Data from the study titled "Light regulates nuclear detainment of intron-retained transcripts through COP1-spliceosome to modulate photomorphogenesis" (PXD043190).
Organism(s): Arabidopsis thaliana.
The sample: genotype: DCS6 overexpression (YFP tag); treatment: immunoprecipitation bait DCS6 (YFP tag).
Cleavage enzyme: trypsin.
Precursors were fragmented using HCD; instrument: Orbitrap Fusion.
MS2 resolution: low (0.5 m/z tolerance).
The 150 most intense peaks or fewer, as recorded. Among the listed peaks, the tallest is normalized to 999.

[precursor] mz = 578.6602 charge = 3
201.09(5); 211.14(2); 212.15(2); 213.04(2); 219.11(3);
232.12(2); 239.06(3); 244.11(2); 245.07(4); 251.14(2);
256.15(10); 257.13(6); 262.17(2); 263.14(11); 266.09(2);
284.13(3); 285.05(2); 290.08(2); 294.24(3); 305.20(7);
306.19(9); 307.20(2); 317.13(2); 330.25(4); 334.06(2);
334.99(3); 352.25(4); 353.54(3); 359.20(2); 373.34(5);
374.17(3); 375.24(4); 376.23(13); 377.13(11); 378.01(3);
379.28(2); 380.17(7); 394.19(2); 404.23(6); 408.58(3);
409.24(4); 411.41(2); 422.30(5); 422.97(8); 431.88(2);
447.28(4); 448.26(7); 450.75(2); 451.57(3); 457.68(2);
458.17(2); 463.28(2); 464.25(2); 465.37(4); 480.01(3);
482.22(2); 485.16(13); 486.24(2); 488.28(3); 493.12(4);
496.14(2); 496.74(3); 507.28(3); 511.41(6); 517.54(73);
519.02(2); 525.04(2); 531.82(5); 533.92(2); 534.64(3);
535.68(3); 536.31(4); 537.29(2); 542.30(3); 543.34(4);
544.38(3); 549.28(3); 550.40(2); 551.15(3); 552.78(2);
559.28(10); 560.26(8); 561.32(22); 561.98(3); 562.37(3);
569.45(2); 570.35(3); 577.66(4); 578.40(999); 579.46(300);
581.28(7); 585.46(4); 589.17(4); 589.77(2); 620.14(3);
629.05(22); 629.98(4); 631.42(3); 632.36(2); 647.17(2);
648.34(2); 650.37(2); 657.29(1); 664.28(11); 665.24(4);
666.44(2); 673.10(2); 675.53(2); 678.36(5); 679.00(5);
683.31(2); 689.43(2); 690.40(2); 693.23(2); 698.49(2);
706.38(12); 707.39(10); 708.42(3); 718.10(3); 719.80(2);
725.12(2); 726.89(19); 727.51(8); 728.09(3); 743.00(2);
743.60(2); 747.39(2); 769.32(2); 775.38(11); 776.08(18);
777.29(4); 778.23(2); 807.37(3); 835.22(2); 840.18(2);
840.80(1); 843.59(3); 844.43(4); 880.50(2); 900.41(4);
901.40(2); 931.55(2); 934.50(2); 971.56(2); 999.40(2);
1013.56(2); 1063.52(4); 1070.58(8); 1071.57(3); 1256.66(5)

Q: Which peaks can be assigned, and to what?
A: 256.15 y2-18; 379.28 b4; 485.16 y14(3+); 488.28 y4; 517.54 y15(3+); 559.28 y5; 629.05 y12(2+); 664.28 b7; 665.24 b7 iso1; 706.38 y6; 726.89 y14(2+); 775.38 y15(2+); 900.41 y8; 901.40 y8 iso1; 1013.56 y9; 1070.58 y10; 1071.57 y10 iso1; 1256.66 y12

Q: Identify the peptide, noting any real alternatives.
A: AIPPVSVGLGHFADVVR - 99%